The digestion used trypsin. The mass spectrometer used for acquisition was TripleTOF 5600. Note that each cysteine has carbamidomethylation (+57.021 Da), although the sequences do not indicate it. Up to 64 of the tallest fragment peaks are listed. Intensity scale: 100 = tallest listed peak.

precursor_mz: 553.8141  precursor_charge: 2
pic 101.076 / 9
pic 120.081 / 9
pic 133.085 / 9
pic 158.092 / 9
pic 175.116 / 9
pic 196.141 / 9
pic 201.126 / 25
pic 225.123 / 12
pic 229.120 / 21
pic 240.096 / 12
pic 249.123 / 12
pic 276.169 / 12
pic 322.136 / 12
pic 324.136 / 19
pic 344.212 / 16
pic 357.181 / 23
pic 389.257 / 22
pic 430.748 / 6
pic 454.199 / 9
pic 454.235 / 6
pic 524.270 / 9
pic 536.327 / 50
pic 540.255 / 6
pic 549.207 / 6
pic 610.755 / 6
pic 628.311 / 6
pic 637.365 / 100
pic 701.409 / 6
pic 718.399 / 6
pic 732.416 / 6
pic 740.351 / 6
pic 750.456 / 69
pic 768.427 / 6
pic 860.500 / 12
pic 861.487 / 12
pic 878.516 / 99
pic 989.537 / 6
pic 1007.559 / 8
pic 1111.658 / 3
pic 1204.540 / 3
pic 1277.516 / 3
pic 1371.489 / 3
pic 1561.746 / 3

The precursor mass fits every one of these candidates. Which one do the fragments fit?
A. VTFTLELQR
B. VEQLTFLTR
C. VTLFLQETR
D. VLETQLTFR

Option B.

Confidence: 99%
Ions assigned: 120.081 [immonium F] | 158.092 [y1-NH3] | 175.116 [y1] | 201.126 [a2] | 229.120 [b2] | 249.123 [int TF] | 276.169 [y2] | 357.181 [b3] | 389.257 [y3] | 536.327 [y4] | 637.365 [y5] | 750.456 [y6] | 860.500 [y7-H2O] | 861.487 [y7-NH3] | 878.516 [y7] | 989.537 [y8-H2O] | 1007.559 [y8]